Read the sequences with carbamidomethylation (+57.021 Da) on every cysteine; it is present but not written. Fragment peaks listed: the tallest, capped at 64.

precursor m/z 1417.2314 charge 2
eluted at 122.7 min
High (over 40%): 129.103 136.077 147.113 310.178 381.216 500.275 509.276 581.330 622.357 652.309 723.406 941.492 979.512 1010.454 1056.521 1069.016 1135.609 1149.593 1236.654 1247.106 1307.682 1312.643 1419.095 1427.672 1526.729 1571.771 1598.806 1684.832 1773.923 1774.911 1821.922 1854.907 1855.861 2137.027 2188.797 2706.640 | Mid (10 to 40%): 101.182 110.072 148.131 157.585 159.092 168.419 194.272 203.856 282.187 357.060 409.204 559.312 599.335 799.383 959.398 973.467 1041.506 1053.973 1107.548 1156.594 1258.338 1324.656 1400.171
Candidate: LLDASVVGQEHYDVATGVQQTLQAYK (99%)
Modifications: none | Theoretical neutral mass: 2832.4294 Da | Precursor error: +6.7 ppm | Share of listed intensity explained: 49% | Protein's organism: Candida albicans | Measured neutral mass: 2832.448 Da | Stretches of unproven order: L1-S5, V7-E10, G17-V18
Fragment ions:
imm(H)	110.072
y1-H2O	129.103
imm(Y)	136.077
y1	147.113
y2	310.178
y3	381.216
b5	500.275
y4	509.276
b6-H2O	581.330
b6	599.335
y5	622.357
y6	723.406
b15++	799.383
y8	979.512
y10	1135.609
b11	1149.593
y11	1236.654
y12	1307.682
b12	1312.643
b13	1427.672
b14	1526.729
y15	1684.832
y16	1821.922
b18	1854.907

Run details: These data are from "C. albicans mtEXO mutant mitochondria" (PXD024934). The sample is from Candida albicans. Sample details: material: isolated mitochondria; extract: FASP trypsin digest. Digestion of the proteins employed trypsin. Data were collected with HCD fragmentation on LTQ Orbitrap Elite.